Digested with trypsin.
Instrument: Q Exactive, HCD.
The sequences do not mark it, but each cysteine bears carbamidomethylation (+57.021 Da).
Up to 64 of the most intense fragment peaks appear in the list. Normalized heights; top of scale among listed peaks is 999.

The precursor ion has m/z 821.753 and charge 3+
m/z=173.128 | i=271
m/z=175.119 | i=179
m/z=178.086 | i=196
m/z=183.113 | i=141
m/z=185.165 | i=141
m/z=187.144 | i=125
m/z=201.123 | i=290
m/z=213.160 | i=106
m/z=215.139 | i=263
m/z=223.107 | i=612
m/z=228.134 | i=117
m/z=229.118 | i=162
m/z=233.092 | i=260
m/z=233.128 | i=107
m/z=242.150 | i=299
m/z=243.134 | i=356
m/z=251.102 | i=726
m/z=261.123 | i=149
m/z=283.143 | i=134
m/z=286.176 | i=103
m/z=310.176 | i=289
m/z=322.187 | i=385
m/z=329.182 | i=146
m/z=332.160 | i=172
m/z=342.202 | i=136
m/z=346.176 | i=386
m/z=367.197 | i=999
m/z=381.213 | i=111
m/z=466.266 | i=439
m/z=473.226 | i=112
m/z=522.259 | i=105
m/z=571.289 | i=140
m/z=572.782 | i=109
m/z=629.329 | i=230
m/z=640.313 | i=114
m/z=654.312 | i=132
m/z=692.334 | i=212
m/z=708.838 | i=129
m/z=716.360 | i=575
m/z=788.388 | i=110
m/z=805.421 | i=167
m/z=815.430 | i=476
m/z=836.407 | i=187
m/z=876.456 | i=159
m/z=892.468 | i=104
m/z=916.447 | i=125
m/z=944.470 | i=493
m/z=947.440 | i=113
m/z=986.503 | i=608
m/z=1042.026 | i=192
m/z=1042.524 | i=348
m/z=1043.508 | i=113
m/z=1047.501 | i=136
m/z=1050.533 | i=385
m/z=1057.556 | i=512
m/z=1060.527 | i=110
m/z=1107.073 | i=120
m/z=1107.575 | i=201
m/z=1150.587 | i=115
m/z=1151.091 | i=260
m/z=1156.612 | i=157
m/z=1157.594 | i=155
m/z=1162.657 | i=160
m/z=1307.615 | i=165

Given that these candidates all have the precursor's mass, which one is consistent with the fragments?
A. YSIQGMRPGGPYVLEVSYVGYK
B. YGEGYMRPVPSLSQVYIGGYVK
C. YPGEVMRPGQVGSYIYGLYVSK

A.

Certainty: 99%
Matched peaks: y2 +YK = 310.176 | y3 +G = 367.197 | y4 +V = 466.266 | y5 +Y = 629.329 | y6 +S = 716.360 | y7 +V = 815.430 | y8 +E = 944.470 | y9 +L = 1057.556 | y10 +V = 1156.612 | y16++ = 892.468 | y18++ +GM = 986.503 | y19++ +Q = 1050.533 | y20++ +I = 1107.073 | y21++ +S = 1150.587 | b2 +YS = 251.102 | b7 = 836.407 | b10 +PGG = 1047.501 | b11++ +P = 572.782 | b12 +Y = 1307.615 | b12++ = 654.312 | y15-H2O++ = 805.421 | y19-NH3++ = 1042.026 | b2-H2O = 233.092 | b3-H2O = 346.176 | a2 = 223.107 | SI-CO internal = 173.128 | SI-H2O internal = 183.113 | VL-CO internal = 185.165 | SI internal = 201.123 | VL internal = 213.160 | LE-CO internal = 215.139 | EV internal = 229.118 | PY-CO internal = 233.128 | IQ internal = 242.150 | LE internal = 243.134 | PY internal = 261.123 | SIQ internal = 329.182 | VLE internal = 342.202 | QGMR internal = 473.226 | PGGPYV internal = 571.289 | y19-NH3++ isotope = 1042.524 | y20++ isotope = 1107.575 | y21++ isotope = 1151.091